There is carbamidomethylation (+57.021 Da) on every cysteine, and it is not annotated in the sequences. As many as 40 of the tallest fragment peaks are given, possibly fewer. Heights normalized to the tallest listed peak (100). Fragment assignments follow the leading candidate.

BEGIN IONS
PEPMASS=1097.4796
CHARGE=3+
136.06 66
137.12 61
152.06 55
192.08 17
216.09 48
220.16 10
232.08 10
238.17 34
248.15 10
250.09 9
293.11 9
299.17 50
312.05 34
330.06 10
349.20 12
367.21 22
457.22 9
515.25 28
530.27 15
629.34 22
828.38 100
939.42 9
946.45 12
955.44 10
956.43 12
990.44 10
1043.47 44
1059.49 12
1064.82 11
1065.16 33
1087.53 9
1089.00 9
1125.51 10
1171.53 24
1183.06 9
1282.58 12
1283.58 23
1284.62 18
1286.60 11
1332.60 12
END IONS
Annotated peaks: none
ID: unassigned

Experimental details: Organism: Homo sapiens. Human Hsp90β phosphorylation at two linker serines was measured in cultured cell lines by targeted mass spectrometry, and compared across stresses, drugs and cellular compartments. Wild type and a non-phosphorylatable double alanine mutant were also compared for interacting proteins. Acquired on Orbitrap Fusion.